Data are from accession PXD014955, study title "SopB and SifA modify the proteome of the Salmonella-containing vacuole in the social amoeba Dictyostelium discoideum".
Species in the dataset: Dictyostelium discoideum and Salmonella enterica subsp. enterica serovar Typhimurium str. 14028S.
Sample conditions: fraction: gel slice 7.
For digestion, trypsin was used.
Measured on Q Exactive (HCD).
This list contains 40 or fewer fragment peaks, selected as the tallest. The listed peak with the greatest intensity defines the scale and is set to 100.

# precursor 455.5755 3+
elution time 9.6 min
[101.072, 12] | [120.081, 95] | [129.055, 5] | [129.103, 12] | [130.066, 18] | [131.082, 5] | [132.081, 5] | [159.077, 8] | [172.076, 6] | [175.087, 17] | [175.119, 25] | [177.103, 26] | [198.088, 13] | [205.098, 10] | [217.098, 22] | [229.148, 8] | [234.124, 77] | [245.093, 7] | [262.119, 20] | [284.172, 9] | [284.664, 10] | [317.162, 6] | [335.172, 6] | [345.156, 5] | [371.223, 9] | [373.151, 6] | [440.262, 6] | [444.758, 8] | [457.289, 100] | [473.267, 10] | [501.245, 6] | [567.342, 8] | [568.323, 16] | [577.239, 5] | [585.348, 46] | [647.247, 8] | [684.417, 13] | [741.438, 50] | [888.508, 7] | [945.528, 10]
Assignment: NFGTGFGVQPK(cam)R
Match probability: 0.75
Other candidates: something else [0.25]
Neutral mass: 1363.705 Da
Peaks accounted for: 175.119: y1, 457.289: y3, 229.148: y3^2, 585.348: y4, 684.417: y5, 741.438: y6, 371.223: y6^2, 888.508: y7, 444.758: y7^2, 945.528: y8, 473.267: y8^2, 262.119: b2, 440.262: y3-NH3, 568.323: y4-NH3, 284.664: y4-NH3^2, 245.093: b2-NH3, 234.124: a2, 131.082: GT-CO internal, 159.077: GT internal, 177.103: FG-CO internal, 205.098: FG internal, 101.072: Q immonium, 120.081: F immonium